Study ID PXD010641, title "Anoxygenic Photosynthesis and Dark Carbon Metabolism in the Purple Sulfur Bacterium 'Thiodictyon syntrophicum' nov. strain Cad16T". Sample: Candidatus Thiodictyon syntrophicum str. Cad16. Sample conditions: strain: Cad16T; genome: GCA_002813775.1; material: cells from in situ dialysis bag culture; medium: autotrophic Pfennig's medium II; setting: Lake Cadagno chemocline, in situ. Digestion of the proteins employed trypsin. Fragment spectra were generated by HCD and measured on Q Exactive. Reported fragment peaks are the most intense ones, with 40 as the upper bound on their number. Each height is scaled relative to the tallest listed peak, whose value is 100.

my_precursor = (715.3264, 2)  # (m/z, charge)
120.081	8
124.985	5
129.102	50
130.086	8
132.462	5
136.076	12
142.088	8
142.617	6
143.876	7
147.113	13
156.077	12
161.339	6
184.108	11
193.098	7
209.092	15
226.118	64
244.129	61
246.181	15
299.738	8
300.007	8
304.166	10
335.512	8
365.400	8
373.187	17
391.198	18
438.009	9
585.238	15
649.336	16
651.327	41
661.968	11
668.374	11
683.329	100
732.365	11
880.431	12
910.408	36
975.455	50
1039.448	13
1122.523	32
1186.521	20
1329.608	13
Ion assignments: 147.113 -> y1 +K, 246.181 -> y2 +V, 649.336 -> y6, 910.408 -> y8 +NM[Oxidation], 1039.448 -> y9 +E, 1186.521 -> y10 +F, 244.129 -> b2 +DK, 391.198 -> b3 +F, 129.102 -> y1-H2O, 130.086 -> y1-NH3, 732.365 -> y7-CH4SO, 975.455 -> y9-CH4SO, 1122.523 -> y10-CH4SO, 226.118 -> b2-H2O, 373.187 -> b3-H2O, 683.329 -> parent-CH4SO++, 120.081 -> immonium F
First choice: DKFENM[Oxidation]GAQM[Oxidation]VK [99%]
Molecular formula: C59H96N16O21S2 | Monoisotopic mass: 1428.6377 Da | Cleavages seen: 6 of 11 | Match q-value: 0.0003 | Protein match: Chaperonin GroEL (groEL, A0A2K8UEQ2) | Protein's organism: Candidatus Thiodictyon | Precursor neutral mass: 1428.638 Da | Order taken from the database: D1-K2, N5-M6, G7-M10